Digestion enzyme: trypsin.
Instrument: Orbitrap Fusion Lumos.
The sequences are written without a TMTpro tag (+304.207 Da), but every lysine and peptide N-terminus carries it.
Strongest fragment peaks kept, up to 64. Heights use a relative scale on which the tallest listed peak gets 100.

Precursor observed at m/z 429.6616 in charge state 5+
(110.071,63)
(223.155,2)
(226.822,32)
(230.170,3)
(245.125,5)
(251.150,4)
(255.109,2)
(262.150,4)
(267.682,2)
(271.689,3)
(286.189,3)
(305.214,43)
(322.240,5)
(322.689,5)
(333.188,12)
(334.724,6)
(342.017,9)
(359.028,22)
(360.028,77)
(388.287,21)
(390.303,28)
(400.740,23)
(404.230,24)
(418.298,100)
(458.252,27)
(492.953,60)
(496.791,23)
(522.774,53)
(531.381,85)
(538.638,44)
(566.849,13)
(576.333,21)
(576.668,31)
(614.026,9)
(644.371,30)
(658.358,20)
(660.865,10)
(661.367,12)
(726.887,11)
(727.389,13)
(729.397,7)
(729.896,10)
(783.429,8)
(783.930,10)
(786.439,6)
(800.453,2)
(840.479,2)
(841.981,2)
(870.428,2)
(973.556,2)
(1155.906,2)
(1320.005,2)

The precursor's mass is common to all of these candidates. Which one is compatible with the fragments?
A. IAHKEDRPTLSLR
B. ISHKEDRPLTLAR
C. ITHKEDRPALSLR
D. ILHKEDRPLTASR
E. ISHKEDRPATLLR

D, that is, ILHKEDRPLTASR.

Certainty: secure, 99%
Fragment matches:
262.150 → y2
333.188 → y3
644.371 → y6
322.689 → y6²⁺
400.740 → y7²⁺
458.252 → y8²⁺
522.774 → y9²⁺
492.953 → y10³⁺
538.638 → y11³⁺
576.333 → y12³⁺
418.298 → b1
531.381 → b2
334.724 → b3²⁺
245.125 → y2-NH3
390.303 → a1
223.155 → internal LH-CO
251.150 → internal LH
110.071 → imm(H)
305.214 → tag ion
576.668 → y12³⁺ isotope